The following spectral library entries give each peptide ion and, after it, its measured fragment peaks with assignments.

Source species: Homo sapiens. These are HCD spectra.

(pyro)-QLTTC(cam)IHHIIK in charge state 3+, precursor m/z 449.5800
976.500|7
920.506|10 (y7)
863.418|8
774.404|5
762.371|10
760.476|16 (y6)
750.331|8
700.468|11
661.322|9
649.283|8
647.398|24 (y5)
601.403|4
564.312|4
561.805|23 (y9 2+)
548.240|4 (internal C(cam)IHH)
530.788|5
511.284|46 (y8 2+)
510.341|17 (y4)
501.294|4 (internal IHHI)
460.761|45 (y7 2+)
452.247|4 (y7-NH3 2+)
443.910|4 (p-NH3 3+)
437.573|8
431.091|8
388.209|9 (internal IHH)
380.745|10 (y6 2+)
374.874|4 (y9 3+)
373.282|4 (y3)
364.234|4 (internal HII)
363.202|5
363.023|19
361.024|14
355.070|29
354.193|4
326.172|11 (b3)
324.202|9 (y5 2+)
322.186|5
285.135|4
285.009|5
275.126|5 (internal HH)
262.084|5 (internal TC(cam))
260.197|24 (y2)
255.673|4 (y4 2+)
251.149|10 (internal IH)
246.127|13
225.123|13 (b2)
203.103|10 (internal TT)
200.103|4
197.129|100 (a2)
185.092|10 (internal TT-H2O)
175.121|6
175.108|13 (internal TT-CO)
157.097|10
147.113|48 (y1)
141.066|8
133.043|14 (C(cam) immonium)
130.086|38 (y1-NH3)
129.103|37 (y1-H2O)
129.066|8
120.081|14
119.082|11
110.072|25 (H immonium)
109.077|36
102.055|11
P(correct): 99%

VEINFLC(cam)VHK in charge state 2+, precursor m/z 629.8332
1159.596|4 (y9)
1071.526|7
1070.514|7
1032.544|3
1030.550|31 (y8)
1013.517|3 (y8-NH3)
957.434|50
928.438|4
917.466|45 (y7)
900.441|6 (y7-NH3)
884.439|5
844.349|24
803.422|28 (y6)
787.322|3
785.414|3
771.356|3
658.281|10
656.355|24 (y5)
580.297|3 (y9 2+)
571.294|4 (y9-H2O 2+)
543.271|24 (y4)
535.235|3 (internal NFLC(cam))
515.779|10 (y8 2+)
495.223|9
459.237|8 (y7 2+)
397.165|4 (internal C(cam)VH)
383.240|9 (y3)
375.201|8 (internal INF)
357.178|4 (internal EIN)
342.204|6 (b3)
339.165|3 (internal EIN-H2O)
335.191|7
300.172|23
284.172|26 (y2)
283.143|6
272.176|100
266.161|12 (y2-H2O)
262.118|5 (internal NF)
255.149|32
237.134|3 (internal VH)
234.123|4 (internal NF-CO)
229.118|94 (b2)
228.134|13 (internal IN)
227.154|9
215.139|8
211.108|3 (b2-H2O)
201.123|59 (a2)
200.143|13
198.127|5
187.087|12
183.113|5
170.060|12
159.092|31
147.113|13 (y1)
141.102|4
136.076|5
133.043|3 (C(cam) immonium)
132.081|7
130.086|6 (y1-NH3)
130.065|13
129.102|9 (y1-H2O)
120.081|8 (F immonium)
110.072|12 (H immonium)
102.055|9 (E immonium)
P(correct): 99%

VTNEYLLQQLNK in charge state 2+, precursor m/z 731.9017
1262.688|29 (y10)
1148.635|22 (y9)
1019.590|68 (y8)
981.473|7
912.445|8
856.529|89 (y7)
799.364|23
775.474|8
764.414|20
743.444|100 (y6)
726.417|9 (y6-NH3)
698.320|9
693.384|8
686.281|18
662.387|24
630.358|46 (y5)
629.333|7
615.239|7
613.335|50 (y5-NH3)
612.346|21
588.230|18
586.253|10
562.249|9
549.308|35
520.245|8 (internal NEYL)
517.191|12
502.301|33 (y4)
491.177|9
485.275|30 (y4-NH3)
483.294|7 (internal LLQQ)
463.185|18
462.271|49
445.172|7
444.211|22 (b4)
407.156|46 (internal NEY)
389.148|8 (internal NEY-H2O)
374.242|27 (y3)
370.210|24 (internal LQQ)
345.142|28 (internal TNE)
316.170|8
297.156|21 (b3-H2O)
294.182|29
277.154|20 (internal YL)
261.157|54 (y2)
257.124|11 (internal QQ)
249.161|21 (internal YL-CO)
244.131|20 (y2-NH3)
244.094|43 (internal NE)
242.151|27 (internal LQ)
240.099|9
226.119|23
226.084|45 (internal NE-H2O)
216.099|46 (internal TN)
209.093|8
201.124|25 (b2)
199.072|10
198.088|8 (internal TN-H2O)
183.114|21 (b2-H2O)
173.130|39 (a2)
147.113|31 (y1)
136.076|30 (Y immonium)
130.087|22 (y1-NH3)
129.103|42 (y1-H2O)
128.107|23
P(correct): 99%

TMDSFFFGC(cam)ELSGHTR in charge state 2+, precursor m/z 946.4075
1659.709|17 (y14)
1544.684|9 (y13)
1543.854|5
1542.847|3
1458.654|8
1457.670|14 (y12)
1316.738|4
1310.595|67 (y11)
1293.574|2 (y11-NH3)
1165.552|7
1163.526|89 (y10)
1146.505|2 (y10-NH3)
1031.546|4
1016.459|100 (y9)
1003.550|2
999.436|6 (y9-NH3)
998.449|4 (y9-H2O)
959.441|19 (y8)
799.407|13 (y7)
729.287|4 (b6)
711.281|6 (b6-H2O)
670.362|17 (y6)
656.291|4
655.800|5 (y11 2+)
582.235|5
580.239|2
579.287|2
564.212|11 (b5-H2O)
557.278|18 (y5)
554.229|7
546.206|7
539.330|4
537.206|5
536.219|6
519.192|2
508.732|4 (y9 2+)
470.246|13 (y4)
450.171|5
435.156|7 (b4)
433.170|5
417.143|11 (b4-H2O)
415.160|2
413.228|6 (y3)
396.193|2
382.174|4 (internal SFF)
350.134|6 (internal DSF)
348.122|14 (b3)
335.143|5
332.122|8 (internal DSF-H2O)
307.147|5
300.156|4
295.145|4 (internal FF)
289.186|2
276.167|8 (y2)
267.148|5 (internal FF-CO)
247.074|2 (internal MD)
243.134|5 (internal EL)
235.107|6 (internal SF)
233.095|14 (b2)
207.113|2 (internal SF-CO)
205.101|21 (a2)
203.067|5 (internal DS)
175.119|11 (y1)
157.097|14
P(correct): 99%

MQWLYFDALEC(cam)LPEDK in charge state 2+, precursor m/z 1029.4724
1798.846|4 (y14)
1612.759|7 (y13)
1499.669|20 (y12)
1336.610|24 (y11)
1189.535|11 (y10)
1074.513|10 (y9)
1012.444|4
1003.477|11 (y8)
899.363|6
890.392|18 (y7)
871.356|3
761.350|24 (y6)
739.330|4
679.315|4
610.290|6
601.318|12 (y5)
589.228|3
583.310|5 (y5-H2O)
565.266|5
559.270|9 (b4)
531.278|3 (a4)
516.248|4 (internal LEC(cam)L)
497.203|7 (internal YFDA)
488.235|100 (y4)
470.224|9 (y4-H2O)
463.235|7 (internal WLY)
452.215|5
446.185|55 (b3)
429.199|4 (internal DALE)
428.230|8 (internal QWL)
426.167|6 (internal YFD)
423.171|4
421.120|4
411.202|8
403.166|5 (internal LEC(cam))
401.165|6
391.184|6 (y3)
373.172|5 (y3-H2O)
342.130|13 (internal PED)
334.141|7 (internal FDA)
317.127|4
315.146|7 (internal QW)
314.171|4 (internal ALE)
300.170|19 (internal WL)
300.155|4 (internal DAL)
287.151|4 (internal QW-CO)
283.145|5
272.176|18 (internal WL-CO)
262.140|17 (y2)
260.106|100 (b2)
255.150|6
249.160|3
243.135|5 (internal LE)
243.080|12 (b2-NH3)
232.112|3 (a2)
227.103|6 (internal PE)
175.119|3
159.092|14 (W immonium)
149.074|23
147.113|3 (y1)
136.076|6 (Y immonium)
130.087|3 (y1-NH3)
130.065|3
129.102|4 (y1-H2O)
P(correct): 99%

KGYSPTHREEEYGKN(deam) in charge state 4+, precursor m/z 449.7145
1186.510|5
1129.484|4
966.425|5
901.369|6
879.390|8
844.349|6
724.327|8 (y12 2+)
681.299|11
680.808|8 (y11 2+)
658.299|8
657.807|8 (b11 2+)
649.799|7 (b11-NH3 2+ isotope)
649.296|5 (b11-NH3 2+)
632.284|6 (y10 2+)
614.788|5
593.763|5
584.765|5 (b10-NH3 2+)
581.756|15 (y9 2+)
524.251|7
483.220|6 (y12 3+)
482.223|5 (y4)
454.206|7 (y11 3+)
440.203|5
436.218|15 (b4)
433.086|6
419.190|18 (b4-NH3)
418.207|12 (b4-H2O)
401.179|9
363.023|84
361.025|43
349.186|9 (b3)
332.160|5 (b3-NH3)
319.160|14 (y3)
308.122|5 (internal GYS)
262.140|9 (y2)
261.087|9
239.107|6
236.967|7
234.023|5
227.040|5
223.063|5
221.091|16
217.105|6
210.950|7
210.025|6
208.953|5
205.067|13
193.097|45
186.123|34 (b2)
175.118|6
169.096|9 (b2-NH3)
169.051|10
168.055|8
167.055|11
147.112|7
137.116|13
136.075|76 (Y immonium)
134.045|18 (y1)
130.086|4
129.102|100
122.081|6
116.034|5 (y1-H2O)
110.071|24 (H immonium)
102.055|9 (E immonium)
P(correct): 99%